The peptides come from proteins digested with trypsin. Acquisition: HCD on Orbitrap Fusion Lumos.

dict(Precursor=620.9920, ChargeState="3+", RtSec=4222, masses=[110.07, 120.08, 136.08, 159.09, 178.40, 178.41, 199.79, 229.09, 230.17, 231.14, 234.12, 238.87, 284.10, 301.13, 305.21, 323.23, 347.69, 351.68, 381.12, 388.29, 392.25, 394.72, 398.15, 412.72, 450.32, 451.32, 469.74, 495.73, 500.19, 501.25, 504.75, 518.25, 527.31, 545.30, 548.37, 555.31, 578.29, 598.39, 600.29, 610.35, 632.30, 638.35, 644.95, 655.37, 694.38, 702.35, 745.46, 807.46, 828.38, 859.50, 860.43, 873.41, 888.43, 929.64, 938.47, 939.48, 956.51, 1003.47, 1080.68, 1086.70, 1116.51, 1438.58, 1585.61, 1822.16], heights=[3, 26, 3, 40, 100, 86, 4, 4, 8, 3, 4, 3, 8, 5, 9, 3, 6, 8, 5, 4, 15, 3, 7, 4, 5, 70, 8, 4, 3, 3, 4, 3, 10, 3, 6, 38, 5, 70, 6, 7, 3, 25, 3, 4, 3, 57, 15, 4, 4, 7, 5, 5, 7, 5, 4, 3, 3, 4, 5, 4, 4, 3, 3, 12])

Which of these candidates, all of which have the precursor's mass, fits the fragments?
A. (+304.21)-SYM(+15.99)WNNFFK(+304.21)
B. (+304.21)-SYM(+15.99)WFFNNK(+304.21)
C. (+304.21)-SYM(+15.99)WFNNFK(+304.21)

A ((+304.21)-SYM(+15.99)WNNFFK(+304.21)).

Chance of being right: 99%
Interpreted peaks:
120.08 → imm F
136.08 → imm Y
159.09 → imm W
229.09 → internal NN
301.13 → internal WN
305.21 → cleaved tag
392.25 → b1
451.32 → y1
527.31 → a2
555.31 → b2
598.39 → y2
638.35 → b3-CH4SO
702.35 → b3
745.46 → y3
859.50 → y4
860.43 → a4
888.43 → b4
938.47 → b5-CH4SO
956.51 → y5-NH3
1116.51 → b6